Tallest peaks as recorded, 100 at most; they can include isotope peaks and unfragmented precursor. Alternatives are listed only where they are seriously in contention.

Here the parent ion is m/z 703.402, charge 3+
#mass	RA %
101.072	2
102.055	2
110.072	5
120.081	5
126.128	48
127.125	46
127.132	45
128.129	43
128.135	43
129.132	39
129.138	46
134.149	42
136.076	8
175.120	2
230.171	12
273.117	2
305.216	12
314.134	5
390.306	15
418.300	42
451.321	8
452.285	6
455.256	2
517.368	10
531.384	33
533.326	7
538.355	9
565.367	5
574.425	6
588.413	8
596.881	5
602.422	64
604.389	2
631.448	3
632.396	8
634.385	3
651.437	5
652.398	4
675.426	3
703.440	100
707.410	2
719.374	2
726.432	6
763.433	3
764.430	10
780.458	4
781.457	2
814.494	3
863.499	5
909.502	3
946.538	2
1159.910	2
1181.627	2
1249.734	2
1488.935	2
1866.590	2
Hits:
* [TMTpro]-FISQETGNLYISK[TMTpro] - 99%
Modified residues: a TMTpro tag on the N-terminus and a TMTpro tag on K13
Chemical formula: C84[13C]14H156N18[15N]4O28
Protein's organism: Mus musculus
Neutral mass: 2107.184 Da
What each peak is: 101.072 = imm(Q), 102.055 = imm(E), 120.081 = imm(F), 126.128 = tag reporter, 127.125 = tag reporter, 127.132 = tag reporter, 128.129 = tag reporter, 128.135 = tag reporter, 129.132 = tag reporter, 129.138 = tag reporter, 134.149 = tag reporter, 136.076 = imm(Y), 305.216 = cleaved tag, 451.321 = y(1), 452.285 = b(1), 538.355 = y(2), 565.367 = b(2), 634.385 = b(3)-H2O, 651.437 = y(3), 652.398 = b(3), 763.433 = b(4)-NH3, 780.458 = b(4), 781.457 = b(4) 13C, 814.494 = y(4), 909.502 = b(5), 1181.627 = b(8)

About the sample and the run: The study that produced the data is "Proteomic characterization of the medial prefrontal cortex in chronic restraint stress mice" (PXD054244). Organism of origin: Mus musculus. The sample: material: medial prefrontal cortex. Proteolysis: trypsin. Instrument used: Orbitrap Fusion Lumos.